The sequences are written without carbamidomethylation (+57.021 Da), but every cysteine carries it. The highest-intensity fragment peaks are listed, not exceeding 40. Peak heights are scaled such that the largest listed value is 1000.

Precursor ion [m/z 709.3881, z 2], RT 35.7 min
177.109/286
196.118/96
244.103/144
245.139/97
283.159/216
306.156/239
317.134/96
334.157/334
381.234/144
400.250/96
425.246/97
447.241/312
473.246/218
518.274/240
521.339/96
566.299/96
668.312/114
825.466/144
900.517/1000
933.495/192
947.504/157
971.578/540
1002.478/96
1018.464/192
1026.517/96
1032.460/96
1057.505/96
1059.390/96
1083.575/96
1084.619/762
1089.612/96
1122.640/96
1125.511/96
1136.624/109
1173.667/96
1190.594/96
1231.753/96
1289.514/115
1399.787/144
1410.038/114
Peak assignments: 900.517 = y9, 971.578 = y10, 1084.619 = y11, 1231.753 = y12, 334.157 = b2, 447.241 = b3, 518.274 = b4, 306.156 = a2
Peptide call: WFIAPAVLAQSSK (prob. 0.90)
Mods: none | Error: -10.5 ppm | Explained intensity: 47% | Bonds covered: 4 of 12 | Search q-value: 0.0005 | Observed mass: 1416.762 Da | Order not shown by the fragments: P5-K13

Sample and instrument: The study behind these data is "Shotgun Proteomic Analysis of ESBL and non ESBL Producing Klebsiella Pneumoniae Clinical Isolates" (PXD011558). The origin of the sample is Klebsiella pneumoniae subsp. pneumoniae KP5-1. Proteins reduced with DTT, alkylated with iodoacetamide and digested overnight with trypsin at 37°C; analysed by shotgun LC-MS/MS on a TripleTOF 5600. Digested with trypsin. MS instrument: TripleTOF 5600.